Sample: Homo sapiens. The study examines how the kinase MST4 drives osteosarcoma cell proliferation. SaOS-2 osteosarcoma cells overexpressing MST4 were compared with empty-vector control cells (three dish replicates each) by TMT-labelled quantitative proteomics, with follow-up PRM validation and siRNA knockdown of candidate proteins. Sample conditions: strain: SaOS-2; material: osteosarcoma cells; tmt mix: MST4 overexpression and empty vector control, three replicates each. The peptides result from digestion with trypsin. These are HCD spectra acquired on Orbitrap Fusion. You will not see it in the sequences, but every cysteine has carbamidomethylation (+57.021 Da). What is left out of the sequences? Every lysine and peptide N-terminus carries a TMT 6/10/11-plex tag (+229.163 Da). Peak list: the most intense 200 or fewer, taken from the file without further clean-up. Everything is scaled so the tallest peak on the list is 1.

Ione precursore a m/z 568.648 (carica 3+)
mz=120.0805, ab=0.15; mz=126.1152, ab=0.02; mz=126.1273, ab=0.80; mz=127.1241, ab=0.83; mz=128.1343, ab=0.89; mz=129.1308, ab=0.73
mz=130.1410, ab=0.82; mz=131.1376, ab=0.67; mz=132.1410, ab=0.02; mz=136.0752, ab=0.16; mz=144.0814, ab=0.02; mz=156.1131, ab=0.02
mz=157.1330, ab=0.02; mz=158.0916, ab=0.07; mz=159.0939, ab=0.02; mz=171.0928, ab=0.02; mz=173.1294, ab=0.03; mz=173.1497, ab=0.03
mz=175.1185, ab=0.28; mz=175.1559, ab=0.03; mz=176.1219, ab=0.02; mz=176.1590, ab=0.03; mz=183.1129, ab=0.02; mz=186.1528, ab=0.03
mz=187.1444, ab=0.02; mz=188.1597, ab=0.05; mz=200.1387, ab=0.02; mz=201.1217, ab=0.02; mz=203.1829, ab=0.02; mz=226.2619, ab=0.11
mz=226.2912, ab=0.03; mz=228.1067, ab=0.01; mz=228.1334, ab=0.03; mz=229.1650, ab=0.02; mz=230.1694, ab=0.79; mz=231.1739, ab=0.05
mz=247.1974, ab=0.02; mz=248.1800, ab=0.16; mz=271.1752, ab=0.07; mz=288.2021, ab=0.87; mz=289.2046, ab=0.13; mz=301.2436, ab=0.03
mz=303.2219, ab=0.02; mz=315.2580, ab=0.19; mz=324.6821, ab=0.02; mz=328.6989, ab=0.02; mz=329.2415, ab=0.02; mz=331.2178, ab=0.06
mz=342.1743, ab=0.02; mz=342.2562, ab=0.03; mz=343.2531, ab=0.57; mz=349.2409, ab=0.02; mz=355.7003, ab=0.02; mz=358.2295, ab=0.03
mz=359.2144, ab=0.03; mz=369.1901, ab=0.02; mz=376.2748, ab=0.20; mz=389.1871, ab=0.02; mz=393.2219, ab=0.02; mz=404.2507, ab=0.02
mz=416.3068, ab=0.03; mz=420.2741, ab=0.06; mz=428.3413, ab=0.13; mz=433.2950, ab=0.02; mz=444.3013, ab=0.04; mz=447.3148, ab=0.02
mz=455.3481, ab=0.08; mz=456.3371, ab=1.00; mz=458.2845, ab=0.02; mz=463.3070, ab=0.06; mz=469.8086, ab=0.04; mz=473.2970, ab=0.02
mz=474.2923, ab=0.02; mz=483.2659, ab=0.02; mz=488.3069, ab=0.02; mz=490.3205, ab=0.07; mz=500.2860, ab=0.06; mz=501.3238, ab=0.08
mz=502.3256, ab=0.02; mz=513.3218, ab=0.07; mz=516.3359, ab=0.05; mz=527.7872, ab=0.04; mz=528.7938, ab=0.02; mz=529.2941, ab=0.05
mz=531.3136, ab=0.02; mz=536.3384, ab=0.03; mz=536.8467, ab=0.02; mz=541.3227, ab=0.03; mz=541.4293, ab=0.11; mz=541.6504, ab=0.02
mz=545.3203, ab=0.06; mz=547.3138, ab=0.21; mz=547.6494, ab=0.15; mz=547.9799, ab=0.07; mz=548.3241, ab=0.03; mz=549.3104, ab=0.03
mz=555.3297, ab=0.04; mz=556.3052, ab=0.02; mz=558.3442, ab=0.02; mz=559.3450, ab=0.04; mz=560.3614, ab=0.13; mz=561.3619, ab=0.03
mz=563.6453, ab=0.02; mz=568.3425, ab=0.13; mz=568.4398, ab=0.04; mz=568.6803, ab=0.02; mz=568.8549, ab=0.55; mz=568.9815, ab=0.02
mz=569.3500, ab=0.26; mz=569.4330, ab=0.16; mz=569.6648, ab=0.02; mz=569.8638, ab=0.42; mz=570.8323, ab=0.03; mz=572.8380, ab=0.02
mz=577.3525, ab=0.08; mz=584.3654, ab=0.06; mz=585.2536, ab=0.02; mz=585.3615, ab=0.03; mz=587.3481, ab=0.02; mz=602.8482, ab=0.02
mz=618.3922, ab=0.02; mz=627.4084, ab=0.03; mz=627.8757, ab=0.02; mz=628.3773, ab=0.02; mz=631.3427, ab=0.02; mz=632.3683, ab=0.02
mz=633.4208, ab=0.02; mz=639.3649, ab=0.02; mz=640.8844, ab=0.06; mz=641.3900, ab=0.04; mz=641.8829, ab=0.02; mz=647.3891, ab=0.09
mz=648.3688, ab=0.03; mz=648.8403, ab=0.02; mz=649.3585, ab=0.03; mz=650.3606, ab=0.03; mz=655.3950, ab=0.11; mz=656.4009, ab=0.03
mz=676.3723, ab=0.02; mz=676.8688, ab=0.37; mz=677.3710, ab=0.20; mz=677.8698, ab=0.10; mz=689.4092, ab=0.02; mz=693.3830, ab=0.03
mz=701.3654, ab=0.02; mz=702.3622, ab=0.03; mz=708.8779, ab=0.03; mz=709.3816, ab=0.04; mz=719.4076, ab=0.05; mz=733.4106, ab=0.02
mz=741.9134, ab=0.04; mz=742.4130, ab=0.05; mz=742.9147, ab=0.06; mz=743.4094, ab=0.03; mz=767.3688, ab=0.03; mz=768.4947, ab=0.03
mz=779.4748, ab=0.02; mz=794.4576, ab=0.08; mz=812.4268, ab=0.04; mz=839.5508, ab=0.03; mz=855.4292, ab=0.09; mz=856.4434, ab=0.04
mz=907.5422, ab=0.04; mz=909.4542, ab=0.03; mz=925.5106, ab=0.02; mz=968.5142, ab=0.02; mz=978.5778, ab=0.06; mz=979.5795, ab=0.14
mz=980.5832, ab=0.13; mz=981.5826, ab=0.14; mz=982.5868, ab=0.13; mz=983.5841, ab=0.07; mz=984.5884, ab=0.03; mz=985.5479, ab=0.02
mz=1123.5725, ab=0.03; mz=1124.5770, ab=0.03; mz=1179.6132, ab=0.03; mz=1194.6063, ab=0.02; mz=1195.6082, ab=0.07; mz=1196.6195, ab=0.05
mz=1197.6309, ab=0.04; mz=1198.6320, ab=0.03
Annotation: {"126.1152": "reporter", "126.1273": "reporter", "127.1241": "reporter", "128.1343": "reporter", "129.1308": "reporter", "130.1410": "reporter", "131.1376": "reporter", "132.1410": "reporter+i", "158.0916": "y1-17", "159.0939": "y1-17+i", "175.1185": "y1", "176.1219": "y1+i", "230.1694": "intact tag", "231.1739": "intact tag+i", "271.1752": "y2-17", "288.2021": "y2", "289.2046": "y2+i", "303.2219": "a1", "328.6989": "y5(2+)", "331.2178": "b1", "393.2219": "y6(2+)", "416.3068": "a2", "444.3013": "b2", "483.2659": "y4-17", "500.2860": "y4", "501.3238": "b3", "502.3256": "b3+i", "547.3138": "p-64(3+)", "547.6494": "p-64(3+)+i", "547.9799": "p-64(3+)+2i", "584.3654": "b4-64", "639.3649": "y5-17", "648.3688": "b4", "655.3950": "b5-64", "656.4009": "b5-64+i", "708.8779": "b11(2+)", "709.3816": "b11(2+)+i", "719.4076": "b5", "855.4292": "y7-17", "968.5142": "y8-17", "985.5479": "y8"}
Ranked matches:
1. TLGM[Oxidation]AISERPDLR	confident, 99%
PTMs: oxidation on M4 | Molecular formula: C69[13C]4H127N20[15N]O23S | Calculated monoisotopic mass: 1702.9239 Da | Matched intensity: 47% | Backbone bonds with an ion: 10 of 12 | Order taken from the database: I6-S7, P10-D11